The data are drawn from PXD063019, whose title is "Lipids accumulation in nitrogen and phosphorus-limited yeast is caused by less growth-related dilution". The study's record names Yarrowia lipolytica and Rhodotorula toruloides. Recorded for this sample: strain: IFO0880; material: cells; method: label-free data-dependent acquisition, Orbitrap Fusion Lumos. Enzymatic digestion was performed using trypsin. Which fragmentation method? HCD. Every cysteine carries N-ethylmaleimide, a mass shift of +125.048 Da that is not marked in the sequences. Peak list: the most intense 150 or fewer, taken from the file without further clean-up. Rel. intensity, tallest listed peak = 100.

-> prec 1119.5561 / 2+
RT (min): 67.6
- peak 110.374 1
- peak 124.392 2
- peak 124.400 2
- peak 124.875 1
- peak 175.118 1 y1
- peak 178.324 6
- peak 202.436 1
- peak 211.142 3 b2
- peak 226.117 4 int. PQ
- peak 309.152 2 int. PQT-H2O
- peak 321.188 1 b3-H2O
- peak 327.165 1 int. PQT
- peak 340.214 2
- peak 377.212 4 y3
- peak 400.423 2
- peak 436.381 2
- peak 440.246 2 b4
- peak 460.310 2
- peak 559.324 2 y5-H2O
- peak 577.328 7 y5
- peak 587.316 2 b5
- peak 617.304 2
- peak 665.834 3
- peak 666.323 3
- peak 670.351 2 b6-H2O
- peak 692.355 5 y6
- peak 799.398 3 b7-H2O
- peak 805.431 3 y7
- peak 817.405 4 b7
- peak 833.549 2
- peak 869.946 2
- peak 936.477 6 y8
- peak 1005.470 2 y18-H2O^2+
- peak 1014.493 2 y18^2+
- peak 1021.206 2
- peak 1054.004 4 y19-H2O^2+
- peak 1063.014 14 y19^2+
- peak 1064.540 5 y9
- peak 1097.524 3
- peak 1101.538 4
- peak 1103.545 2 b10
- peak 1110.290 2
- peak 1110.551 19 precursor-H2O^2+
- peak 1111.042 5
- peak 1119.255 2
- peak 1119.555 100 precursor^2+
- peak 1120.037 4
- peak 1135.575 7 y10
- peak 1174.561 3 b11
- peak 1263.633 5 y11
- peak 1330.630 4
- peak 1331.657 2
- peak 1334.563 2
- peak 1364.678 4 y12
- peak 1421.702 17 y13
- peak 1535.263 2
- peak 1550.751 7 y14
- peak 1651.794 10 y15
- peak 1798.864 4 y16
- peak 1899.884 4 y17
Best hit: LPQTFTEGTQAQMLDTVTTR (confidence 99%)
Elemental formula: C95H156N26O34S | Monoisotopic mass: 2237.0998 Da | Precursor error: -1.0 ppm | Backbone bonds with an ion: 17 of 19 | Neutral mass: 2237.098 Da